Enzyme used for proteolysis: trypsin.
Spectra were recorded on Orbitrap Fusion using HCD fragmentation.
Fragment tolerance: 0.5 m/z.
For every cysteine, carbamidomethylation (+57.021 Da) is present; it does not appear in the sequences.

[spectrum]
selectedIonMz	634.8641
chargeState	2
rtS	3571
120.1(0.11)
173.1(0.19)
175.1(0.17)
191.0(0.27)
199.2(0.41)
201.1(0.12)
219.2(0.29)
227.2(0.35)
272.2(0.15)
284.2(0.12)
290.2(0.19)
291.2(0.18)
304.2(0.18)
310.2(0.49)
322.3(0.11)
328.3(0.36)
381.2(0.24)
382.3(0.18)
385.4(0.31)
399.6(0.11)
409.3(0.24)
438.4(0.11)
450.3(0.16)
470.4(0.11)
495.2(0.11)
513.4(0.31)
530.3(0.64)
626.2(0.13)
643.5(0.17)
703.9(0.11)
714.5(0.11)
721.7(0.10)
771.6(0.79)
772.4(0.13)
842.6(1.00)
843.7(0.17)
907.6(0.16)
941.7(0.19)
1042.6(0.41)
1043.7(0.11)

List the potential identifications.
ILTVAGALPEER
Confidence in the match: high

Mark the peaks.
y8	842.6
y7	771.6
y4	530.3
b3-H2O	310.2
y10	1042.6
a2	199.2
b3	328.3
b2	227.2
b4-H2O	409.3
y9	941.7
y2	304.2
y5	643.5
y1	175.1
y8 13C	843.7
precursor-H2O^2	626.2
y7 13C	772.4
y10 13C	1043.7
a5	470.4
y6	714.5

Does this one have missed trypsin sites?
Zero missed sites.